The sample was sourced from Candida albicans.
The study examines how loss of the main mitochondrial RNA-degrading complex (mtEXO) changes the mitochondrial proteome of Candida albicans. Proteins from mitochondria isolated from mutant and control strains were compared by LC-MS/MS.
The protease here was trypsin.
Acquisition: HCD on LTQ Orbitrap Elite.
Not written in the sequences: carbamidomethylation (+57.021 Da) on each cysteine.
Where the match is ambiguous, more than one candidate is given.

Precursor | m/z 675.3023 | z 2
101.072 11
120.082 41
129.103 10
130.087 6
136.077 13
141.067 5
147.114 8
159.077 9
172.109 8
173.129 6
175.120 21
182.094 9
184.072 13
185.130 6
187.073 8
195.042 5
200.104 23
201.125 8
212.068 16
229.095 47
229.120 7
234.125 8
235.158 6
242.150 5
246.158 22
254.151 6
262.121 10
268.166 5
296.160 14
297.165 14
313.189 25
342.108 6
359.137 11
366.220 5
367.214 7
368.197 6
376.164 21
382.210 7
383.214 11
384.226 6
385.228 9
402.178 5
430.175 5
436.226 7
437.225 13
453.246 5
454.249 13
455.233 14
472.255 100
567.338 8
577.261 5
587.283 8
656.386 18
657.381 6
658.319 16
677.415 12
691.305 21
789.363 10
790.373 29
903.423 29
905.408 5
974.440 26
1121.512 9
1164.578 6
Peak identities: y1 at 175.120, y2 at 246.158, y4 at 472.255, y5 at 587.283, y6 at 658.319, y7 at 789.363, y9 at 974.440, y10 at 1121.512, b2 at 229.095, b3 at 376.164, y4-H2O at 454.249, y4-NH3 at 455.233, b2-NH3 at 212.068, b3-NH3 at 359.137, b4-NH3 at 430.175, internal AD-CO at 159.077, internal AD at 187.073, internal NF-CO at 234.125, internal NF at 262.121, imm. F at 120.082
Best candidate: NNFANMADPEAR
ID confidence: 99%
Modifications: none
Chemical formula: C55H84N18O20S
Calculated monoisotopic mass: 1348.5830 Da
Error: +5.2 ppm
Matched intensity: 49%
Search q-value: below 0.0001
Protein: Elongation factor 3 (CEF3, P25997)
Order taken from the database: A4-N5, P9-E10